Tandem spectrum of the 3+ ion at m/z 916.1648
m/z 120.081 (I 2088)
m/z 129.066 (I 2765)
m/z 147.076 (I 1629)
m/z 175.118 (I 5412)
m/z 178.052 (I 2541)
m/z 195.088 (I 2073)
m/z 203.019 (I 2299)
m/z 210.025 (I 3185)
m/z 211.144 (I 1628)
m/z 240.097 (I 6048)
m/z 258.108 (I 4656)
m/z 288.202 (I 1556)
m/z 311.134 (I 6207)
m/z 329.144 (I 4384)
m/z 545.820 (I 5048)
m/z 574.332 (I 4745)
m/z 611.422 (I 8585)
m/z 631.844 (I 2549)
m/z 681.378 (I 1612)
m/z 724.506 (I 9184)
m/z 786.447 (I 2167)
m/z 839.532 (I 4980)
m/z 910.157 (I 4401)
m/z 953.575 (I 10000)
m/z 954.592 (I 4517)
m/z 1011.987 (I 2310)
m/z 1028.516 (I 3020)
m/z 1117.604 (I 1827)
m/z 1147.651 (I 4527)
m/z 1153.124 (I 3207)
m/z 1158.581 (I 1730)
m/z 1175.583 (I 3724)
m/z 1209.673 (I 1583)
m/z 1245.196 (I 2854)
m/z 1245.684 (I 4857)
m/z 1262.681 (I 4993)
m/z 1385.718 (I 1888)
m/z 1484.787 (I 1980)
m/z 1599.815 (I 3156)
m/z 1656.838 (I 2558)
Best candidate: EQALALMRDFPLVDGHNDLPLLLR
Confidence: secure, 99%
Formula: C123H200N34O35S | Monoisotopic mass: 2745.4636 Da | Error: +3.3 ppm | Intensity explained: 82% | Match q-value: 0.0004 | Source protein: Dipeptidase 3 (Dpep3, Q9DA79) | Location: 79-102 | Organism: Mus musculus | Precursor neutral mass: 2745.473 Da | Residues the ladder does not order: E1-Q2, L6-D9, P11-L12, P20-L22
Peak identities:
175.118,y1
288.202,y2
611.422,y5
724.506,y6
839.532,y7
953.575,y8
545.820,y9++
1147.651,y10
574.332,y10++
1262.681,y11
631.844,y11++
681.378,y12++
786.447,y14++
1117.604,y19++
1153.124,y20++
1209.673,y21++
258.108,b2
329.144,b3
1028.516,b9
1175.583,b10
1385.718,b12
1484.787,b13
1599.815,b14
1656.838,b15
1011.987,b18++
240.097,b2-H2O
311.134,b3-H2O
910.157,prec-H2O+++
195.088,int. GH
211.144,int. PL
120.081,immonium F

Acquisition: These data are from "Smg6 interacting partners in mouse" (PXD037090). The sample analysed here came from Mus musculus. Proteins were digested with trypsin. The measurements used LTQ Orbitrap Elite as the mass spectrometer and HCD for fragmentation.